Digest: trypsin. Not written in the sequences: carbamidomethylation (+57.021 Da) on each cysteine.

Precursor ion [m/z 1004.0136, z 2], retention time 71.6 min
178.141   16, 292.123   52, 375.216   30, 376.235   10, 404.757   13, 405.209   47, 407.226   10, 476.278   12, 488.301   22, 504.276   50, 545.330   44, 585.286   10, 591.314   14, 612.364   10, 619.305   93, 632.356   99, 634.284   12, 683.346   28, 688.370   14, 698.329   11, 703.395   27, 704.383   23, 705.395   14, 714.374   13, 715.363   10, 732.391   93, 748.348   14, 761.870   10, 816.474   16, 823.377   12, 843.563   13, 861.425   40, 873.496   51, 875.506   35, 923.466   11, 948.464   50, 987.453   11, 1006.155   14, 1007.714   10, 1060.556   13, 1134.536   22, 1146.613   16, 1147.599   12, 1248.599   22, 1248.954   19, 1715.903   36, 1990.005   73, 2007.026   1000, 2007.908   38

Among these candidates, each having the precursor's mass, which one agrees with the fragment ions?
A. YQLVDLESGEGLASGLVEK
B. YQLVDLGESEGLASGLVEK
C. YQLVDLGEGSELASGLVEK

Answer: A (YQLVDLESGEGLASGLVEK). Number of matched b and y ions: 16 for A, 13 for B and 11 for C.

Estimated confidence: 99%
Peak identities: 292.123 (b2), 375.216 (y3), 405.209 (b3), 488.301 (y4), 504.276 (b4), 545.330 (y5), 619.305 (b5), 632.356 (y6), 703.395 (y7), 714.374 (b6-H2O), 715.363 (b6-NH3), 732.391 (b6), 816.474 (y8), 861.425 (b7), 873.496 (y9), 948.464 (b8), 987.453 (b9-H2O), 1134.536 (b10), 1146.613 (y12), 1715.903 (y17), 2007.026 (parent)